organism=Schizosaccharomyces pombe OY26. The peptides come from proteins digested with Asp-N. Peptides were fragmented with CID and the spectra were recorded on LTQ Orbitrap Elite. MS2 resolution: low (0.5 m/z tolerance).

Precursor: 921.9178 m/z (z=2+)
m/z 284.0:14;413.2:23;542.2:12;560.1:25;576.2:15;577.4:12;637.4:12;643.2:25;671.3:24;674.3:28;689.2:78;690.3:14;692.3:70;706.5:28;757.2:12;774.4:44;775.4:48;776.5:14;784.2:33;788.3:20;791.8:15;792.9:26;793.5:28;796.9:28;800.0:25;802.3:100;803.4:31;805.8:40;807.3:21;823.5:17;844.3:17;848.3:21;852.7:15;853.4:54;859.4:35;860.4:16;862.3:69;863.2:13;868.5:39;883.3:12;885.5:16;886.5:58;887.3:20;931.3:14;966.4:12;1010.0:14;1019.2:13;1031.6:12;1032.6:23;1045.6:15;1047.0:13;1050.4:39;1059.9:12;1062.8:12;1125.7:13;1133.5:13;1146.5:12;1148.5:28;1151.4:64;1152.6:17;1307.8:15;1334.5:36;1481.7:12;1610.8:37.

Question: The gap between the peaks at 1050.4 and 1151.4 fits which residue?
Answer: The difference is 101.0, which corresponds to threonine (T), residue mass 101.0.

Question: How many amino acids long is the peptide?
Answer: A total of 16 residues.

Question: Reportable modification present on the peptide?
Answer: No reportable modification.

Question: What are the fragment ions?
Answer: 1050.4 -> y9, 1151.4 -> y10, 1307.8 -> y12, 692.3 -> b6, 793.5 -> b7, 1148.5 -> b10, 1334.5 -> b12, 1481.7 -> b13, 1610.8 -> b14, 805.8 -> b14++, 862.3 -> b15++, 1133.5 -> y10-H2O, 576.2 -> b5-NH3, 674.3 -> b6-H2O, 775.4 -> b7-H2O, 776.5 -> b7-H2O 13C, 1152.6 -> y10 13C

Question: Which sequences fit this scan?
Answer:
- DKYEGVTEPEGEFELT - 98%

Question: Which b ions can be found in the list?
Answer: b6, b7, b10, b12, b13, b14 and b15.